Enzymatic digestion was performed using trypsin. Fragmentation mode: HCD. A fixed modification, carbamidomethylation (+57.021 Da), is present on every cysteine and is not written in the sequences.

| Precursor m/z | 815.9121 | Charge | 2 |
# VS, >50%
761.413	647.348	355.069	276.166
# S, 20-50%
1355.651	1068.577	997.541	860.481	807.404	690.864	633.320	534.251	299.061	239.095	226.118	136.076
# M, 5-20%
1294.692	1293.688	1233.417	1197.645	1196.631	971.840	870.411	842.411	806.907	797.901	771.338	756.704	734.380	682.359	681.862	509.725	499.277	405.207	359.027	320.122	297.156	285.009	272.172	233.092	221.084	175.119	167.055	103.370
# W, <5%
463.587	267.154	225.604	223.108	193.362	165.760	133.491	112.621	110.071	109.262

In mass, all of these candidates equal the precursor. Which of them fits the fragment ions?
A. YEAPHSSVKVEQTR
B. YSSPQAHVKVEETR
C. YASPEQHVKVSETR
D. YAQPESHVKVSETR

B fits best. Ion types: b and y; matched: 4 for A, 18 for B, 5 for C and 5 for D.

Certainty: 99%
Annotated peaks: 110.071 (imm. H), 136.076 (imm. Y), 175.119 (y1), 223.108 (a2), 226.118 (int. PQ), 233.092 (b2-18), 276.166 (y2), 297.156 (int. PQA), 320.122 (b3-18), 405.207 (y3), 499.277 (y8^2), 534.251 (y4), 633.320 (y5), 647.348 (y11^2), 681.862 (y12-18^2), 682.359 (y12-18^2 M+1), 690.864 (y12^2), 734.380 (y13^2), 761.413 (y6), 771.338 (b7), 806.907 (p-18^2), 807.404 (p-17^2), 842.411 (a8), 860.481 (y7), 870.411 (b8), 997.541 (y8), 1068.577 (y9), 1196.631 (y10), 1197.645 (y10 M+1), 1293.688 (y11), 1294.692 (y11 M+1), 1355.651 (b12)